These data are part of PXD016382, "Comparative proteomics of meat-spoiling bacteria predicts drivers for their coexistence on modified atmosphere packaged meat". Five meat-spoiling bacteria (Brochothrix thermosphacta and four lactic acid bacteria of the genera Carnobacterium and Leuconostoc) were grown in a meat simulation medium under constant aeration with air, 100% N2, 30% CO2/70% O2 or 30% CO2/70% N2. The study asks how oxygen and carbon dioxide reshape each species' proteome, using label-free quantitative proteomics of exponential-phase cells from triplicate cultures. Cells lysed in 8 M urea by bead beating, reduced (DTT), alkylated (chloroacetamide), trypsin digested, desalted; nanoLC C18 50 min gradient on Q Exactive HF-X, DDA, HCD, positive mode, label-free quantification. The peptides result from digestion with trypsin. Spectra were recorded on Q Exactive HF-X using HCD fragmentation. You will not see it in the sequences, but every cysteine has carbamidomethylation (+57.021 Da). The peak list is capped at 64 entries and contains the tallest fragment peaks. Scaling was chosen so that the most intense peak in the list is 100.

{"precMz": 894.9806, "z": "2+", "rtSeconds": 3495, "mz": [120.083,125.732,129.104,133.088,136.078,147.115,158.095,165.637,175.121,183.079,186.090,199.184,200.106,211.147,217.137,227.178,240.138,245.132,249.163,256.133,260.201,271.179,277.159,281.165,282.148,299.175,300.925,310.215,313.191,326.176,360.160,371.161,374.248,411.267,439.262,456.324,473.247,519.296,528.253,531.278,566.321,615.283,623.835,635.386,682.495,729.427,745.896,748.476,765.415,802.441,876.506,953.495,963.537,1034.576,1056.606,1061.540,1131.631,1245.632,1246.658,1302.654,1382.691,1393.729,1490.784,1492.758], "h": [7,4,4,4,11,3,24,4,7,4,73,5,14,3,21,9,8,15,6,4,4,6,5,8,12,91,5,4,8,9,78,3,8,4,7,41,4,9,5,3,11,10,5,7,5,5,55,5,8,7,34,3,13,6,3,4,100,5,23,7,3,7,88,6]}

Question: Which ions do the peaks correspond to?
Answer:
* 175.12 = y1
* 519.30 = y5
* 876.51 = y8
* 963.54 = y9
* 1034.58 = y10
* 1131.63 = y11
* 566.32 = y11 2+
* 1246.66 = y12
* 623.84 = y12 2+
* 1393.73 = y13
* 1490.78 = y14
* 745.90 = y14 2+
* 802.44 = y15 2+
* 186.09 = b2
* 299.18 = b3
* 281.17 = b3-H2O
* 282.15 = b3-NH3
* 158.10 = a2
* 271.18 = a3
* 211.15 = int IP
* 217.14 = int PF-CO
* 245.13 = int PF
* 256.13 = int PAS
* 360.16 = int PFD
* 371.16 = int DPAS
* 473.25 = int IPFD
* 528.25 = int PFDPA
* 615.28 = int PFDPAS
* 120.08 = imm F

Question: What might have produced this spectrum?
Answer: NAIPFDPASPFITSGVR (near certain, 99%)
Likely also present: LIFIGPSPEAISQMGTK [z=2] - y1 147.12, b2 227.18, b3 374.25, y10 1061.54, y12 1245.63, y13 1302.65